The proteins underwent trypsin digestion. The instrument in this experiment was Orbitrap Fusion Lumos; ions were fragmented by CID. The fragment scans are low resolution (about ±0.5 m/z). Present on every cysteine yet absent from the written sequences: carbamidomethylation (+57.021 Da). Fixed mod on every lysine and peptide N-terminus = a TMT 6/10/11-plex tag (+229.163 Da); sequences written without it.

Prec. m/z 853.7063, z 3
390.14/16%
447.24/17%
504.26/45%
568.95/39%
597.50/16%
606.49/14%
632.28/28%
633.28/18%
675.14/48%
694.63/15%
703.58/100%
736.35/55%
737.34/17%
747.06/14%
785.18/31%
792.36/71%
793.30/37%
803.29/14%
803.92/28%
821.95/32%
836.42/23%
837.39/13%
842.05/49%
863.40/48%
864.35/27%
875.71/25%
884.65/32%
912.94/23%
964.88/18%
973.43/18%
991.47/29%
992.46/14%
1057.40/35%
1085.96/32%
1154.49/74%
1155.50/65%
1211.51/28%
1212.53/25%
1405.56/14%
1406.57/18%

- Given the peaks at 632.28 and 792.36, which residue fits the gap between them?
  The gap comes to 160.08. The residue that fits is cysteine (C) with carbamidomethylation, residue mass 160.03.

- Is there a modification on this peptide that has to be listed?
  No, none to report.

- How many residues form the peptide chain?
  The peptide is 21 residues long.

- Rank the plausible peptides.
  {"VCCSPGTYGPDCLACQGGSQR": "firm"}

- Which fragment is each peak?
  y3 (390.14), y4 (447.24), y5 (504.26), y10²⁺ (568.95), b9²⁺ (606.49), y6 (632.28), y12²⁺ (675.14), y13²⁺ (703.58), b4 (736.35), b4 13C (737.34), y14²⁺ (785.18), y7 (792.36), y7 13C (793.30), y8 (863.40), y8 13C (864.35), b14²⁺ (884.65), b15²⁺ (964.88), b7-H2O (973.43), b7 (991.47), b7 13C (992.46), b17²⁺ (1057.40), b8 (1154.49), b8 13C (1155.50), b9 (1211.51), b9 13C (1212.53), y13 (1405.56)

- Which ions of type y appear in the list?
  y3, y4, y5, y6, y7, y8, y10, y12, y13 and y14.

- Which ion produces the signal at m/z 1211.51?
  The m/z 1211.51 peak is b9, meaning the first 9 residues (VCCSPGTYG), charge 1+.

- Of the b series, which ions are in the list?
  b4, b7, b8, b9, b14, b15 and b17.

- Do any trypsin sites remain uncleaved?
  None present.